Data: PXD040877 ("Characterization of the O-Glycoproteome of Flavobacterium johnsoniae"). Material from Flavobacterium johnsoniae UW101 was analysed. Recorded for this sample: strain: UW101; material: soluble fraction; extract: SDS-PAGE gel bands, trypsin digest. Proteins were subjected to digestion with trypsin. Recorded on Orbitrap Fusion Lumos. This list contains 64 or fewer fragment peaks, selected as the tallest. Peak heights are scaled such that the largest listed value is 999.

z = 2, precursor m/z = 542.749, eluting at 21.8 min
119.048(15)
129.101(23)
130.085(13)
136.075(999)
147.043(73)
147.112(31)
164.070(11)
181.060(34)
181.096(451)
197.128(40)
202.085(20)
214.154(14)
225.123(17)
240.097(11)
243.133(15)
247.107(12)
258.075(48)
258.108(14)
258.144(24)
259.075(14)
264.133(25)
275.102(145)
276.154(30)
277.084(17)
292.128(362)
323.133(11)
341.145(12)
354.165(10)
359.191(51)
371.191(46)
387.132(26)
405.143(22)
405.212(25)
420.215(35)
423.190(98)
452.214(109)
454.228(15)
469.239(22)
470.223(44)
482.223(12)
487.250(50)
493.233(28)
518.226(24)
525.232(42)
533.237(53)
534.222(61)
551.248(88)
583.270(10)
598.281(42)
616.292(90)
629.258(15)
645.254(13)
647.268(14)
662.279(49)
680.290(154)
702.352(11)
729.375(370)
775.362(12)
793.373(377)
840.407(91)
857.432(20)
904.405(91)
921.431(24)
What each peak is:
147.112 → y_1 +K
276.154 → y_2 +E
423.190 → y_3 +M(ox)
551.248 → y_4 +Q
680.290 → y_5 +E
793.373 → y_6 +L
921.431 → y_7 +Q
292.128 → b_2 +YQ
405.212 → b_3 +L
129.101 → y_1-H2O
130.085 → y_1-NH3
258.144 → y_2-H2O
359.191 → y_3-CH4SO
487.250 → y_4-CH4SO
533.237 → y_4-H2O
534.222 → y_4-NH3
616.292 → y_5-CH4SO
662.279 → y_5-H2O
729.375 → y_6-CH4SO
775.362 → y_6-H2O
857.432 → y_7-CH4SO
904.405 → y_7-NH3
452.214 → y_7-H2O^2
275.102 → b_2-NH3
264.133 → a_2
225.123 → int(LE-H2O)
240.097 → int(EQ-H2O)
243.133 → int(LE)
258.108 → int(EQ)
259.075 → int(M(ox)E-H2O)
277.084 → int(M(ox)E)
371.191 → int(QLE)
387.132 → int(EQM(ox)-H2O)
405.143 → int(EQM(ox))
518.226 → int(LEQM(ox))
136.075 → imm Y
Proposed peptide: YQLEQM(ox)EK [high]
Mods: oxidation on M6; Formula: C46H73N11O17S; Intensity explained: 76%; Protein's organism: Flavobacterium johnsoniae; Precursor neutral mass: 1083.483 Da; Order not shown by the fragments: none